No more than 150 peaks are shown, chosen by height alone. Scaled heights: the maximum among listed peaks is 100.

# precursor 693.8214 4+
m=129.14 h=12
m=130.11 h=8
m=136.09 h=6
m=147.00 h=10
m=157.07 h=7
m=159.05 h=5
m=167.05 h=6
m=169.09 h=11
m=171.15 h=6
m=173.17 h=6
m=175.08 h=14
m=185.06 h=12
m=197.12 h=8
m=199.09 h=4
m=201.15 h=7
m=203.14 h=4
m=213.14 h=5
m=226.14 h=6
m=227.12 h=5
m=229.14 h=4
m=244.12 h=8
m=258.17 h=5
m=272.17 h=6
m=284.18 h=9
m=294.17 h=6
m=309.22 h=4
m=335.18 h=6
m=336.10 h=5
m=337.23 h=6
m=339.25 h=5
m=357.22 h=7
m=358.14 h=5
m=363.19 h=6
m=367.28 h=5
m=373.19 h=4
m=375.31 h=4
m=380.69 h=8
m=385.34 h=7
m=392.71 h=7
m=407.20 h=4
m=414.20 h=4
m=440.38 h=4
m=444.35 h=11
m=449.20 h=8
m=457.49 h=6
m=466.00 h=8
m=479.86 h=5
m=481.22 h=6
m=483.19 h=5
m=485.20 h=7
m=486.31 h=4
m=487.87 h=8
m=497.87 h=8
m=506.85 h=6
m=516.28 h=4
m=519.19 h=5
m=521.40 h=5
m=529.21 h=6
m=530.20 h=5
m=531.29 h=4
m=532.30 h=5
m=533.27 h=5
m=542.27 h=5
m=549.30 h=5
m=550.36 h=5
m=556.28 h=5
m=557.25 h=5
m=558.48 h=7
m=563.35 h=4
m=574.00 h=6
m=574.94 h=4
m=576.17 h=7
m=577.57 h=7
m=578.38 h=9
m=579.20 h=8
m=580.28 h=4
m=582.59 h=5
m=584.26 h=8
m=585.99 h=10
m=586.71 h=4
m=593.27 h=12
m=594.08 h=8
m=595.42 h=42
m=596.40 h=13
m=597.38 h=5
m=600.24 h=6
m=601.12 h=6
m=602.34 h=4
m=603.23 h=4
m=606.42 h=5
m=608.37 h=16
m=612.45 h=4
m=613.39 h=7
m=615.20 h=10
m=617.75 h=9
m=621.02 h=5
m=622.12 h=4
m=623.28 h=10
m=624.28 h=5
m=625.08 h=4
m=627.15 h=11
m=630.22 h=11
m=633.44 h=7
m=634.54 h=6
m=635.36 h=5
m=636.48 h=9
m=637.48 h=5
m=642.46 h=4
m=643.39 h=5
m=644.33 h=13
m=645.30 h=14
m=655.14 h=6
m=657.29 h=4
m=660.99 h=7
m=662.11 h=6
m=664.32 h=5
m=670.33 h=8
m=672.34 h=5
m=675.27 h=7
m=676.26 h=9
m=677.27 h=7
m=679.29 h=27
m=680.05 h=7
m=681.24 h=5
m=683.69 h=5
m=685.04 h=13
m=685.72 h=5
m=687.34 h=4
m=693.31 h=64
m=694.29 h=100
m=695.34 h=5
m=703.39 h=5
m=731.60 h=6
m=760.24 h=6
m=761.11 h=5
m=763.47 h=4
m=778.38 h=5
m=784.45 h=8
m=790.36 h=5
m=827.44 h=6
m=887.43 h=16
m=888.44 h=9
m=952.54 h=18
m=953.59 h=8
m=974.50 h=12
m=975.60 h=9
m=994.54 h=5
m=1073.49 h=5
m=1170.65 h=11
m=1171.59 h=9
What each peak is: y1 = 147.00; y3²⁺ = 175.08; y4 = 485.20; y5 = 556.28; y6 = 703.39; y7 = 790.36; y8 = 887.43; y9 = 974.50; y10 = 1073.49; y11 = 1170.65; y12²⁺ = 636.48; b2 = 294.17; b6 = 778.38; b3-H3PO4 = 363.19; a1 or y1-H2O = 129.14; y8²⁺ or b3-NH3 = 444.35; y8 isotope = 888.44; y9 isotope = 975.60; y11 isotope = 1171.59
Peptide: RHS(+79.97)SETFSSTTTVTPVSPSFAHNSK
Confidence in the match: weak
Alternative assignments: RHSS(+79.97)ETFSSTTTVTPVSPSFAHNSK (very weak); RHSSETFSSTTTVT(+79.97)PVSPSFAHNSK (very weak); RHSSETFS(+79.97)STTTVTPVSPSFAHNSK (very weak)
The site of the modification is ambiguous.
Protein: Insulin receptor substrate 2 (Irs2, P81122); Location: 1135-1159; Measured neutral mass: 2771.256 Da

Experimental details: Species sampled: Mus musculus. The instrument in this experiment was Orbitrap Fusion Lumos. Expect fragment mass errors of up to 0.5 m/z.